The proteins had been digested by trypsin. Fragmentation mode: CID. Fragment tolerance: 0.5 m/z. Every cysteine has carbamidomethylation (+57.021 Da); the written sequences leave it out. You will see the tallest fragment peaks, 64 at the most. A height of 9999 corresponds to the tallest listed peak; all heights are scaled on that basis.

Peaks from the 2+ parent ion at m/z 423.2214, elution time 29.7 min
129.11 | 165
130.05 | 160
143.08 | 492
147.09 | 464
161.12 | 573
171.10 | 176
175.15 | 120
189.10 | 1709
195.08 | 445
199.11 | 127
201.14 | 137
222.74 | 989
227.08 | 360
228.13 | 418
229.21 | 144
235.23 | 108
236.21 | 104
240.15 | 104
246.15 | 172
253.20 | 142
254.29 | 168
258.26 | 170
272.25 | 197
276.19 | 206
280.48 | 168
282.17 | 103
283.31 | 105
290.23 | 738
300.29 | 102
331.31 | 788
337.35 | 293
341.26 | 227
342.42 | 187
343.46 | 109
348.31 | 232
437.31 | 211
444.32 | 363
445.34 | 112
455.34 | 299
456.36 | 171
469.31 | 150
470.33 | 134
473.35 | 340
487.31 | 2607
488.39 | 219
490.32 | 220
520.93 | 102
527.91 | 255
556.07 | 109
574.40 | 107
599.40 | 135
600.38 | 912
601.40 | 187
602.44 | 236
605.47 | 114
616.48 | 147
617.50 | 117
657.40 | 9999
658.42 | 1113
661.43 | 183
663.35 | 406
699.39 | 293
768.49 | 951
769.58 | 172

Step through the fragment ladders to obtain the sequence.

Precursor (2+) at m/z 423.2214: neutral mass 844.428 Da.

Here is the y series, read from the C-terminus and starting from water plus a proton (19.018):
y1 147.09: +128.07 = K/Q
y2 276.19: +129.10 = E
y4 487.31: +211.12 = a gap consistent with N + P
y5 600.38: +113.07 = L/I
y6 657.40: +57.02 = G
From the end of the y ladder to the whole peptide (MH+): 188.04 = a gap consistent with G + M, or S + T

Reading the b ions from the N-terminus, with a proton (1.007) as the start:
b2 189.10: +188.09 = a gap consistent with G + M, or S + T
b 473.35: +284.25 = a gap consistent with F + H, or H + M(+15.99), or K/Q + R
b 699.39: +226.04 = a gap consistent with E + P, or L/I + L/I
From the last b ion up to MH+ less water: 128.03 = K/Q

b 473.35 plus y 487.31 differs from the neutral mass plus two protons by 114.22 = N
b 473.35 plus y 276.19 differs from the neutral mass plus two protons by 96.90 = P

Together the steps give [188.09]GLNPE(K/Q), with each open stretch written as its mass. I and L are not distinguished.

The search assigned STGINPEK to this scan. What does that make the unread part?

Gap 188.09 -> ST (188.080)
Total: 844.429 Da calculated, 844.428 Da from the precursor.

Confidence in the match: 99%
Fragment matches: 147.09 is y1, 276.19 is y2, 487.31 is y4, 600.38 is y5, 657.40 is y6, 189.10 is b2, 473.35 is b5, 699.39 is b7, 228.13 is b3-H2O, 341.26 is b4-H2O, 455.34 is b5-H2O, 161.12 is a2, 331.31 is a4, 488.39 is y4 isotope, 601.40 is y5 isotope, 658.42 is y6 isotope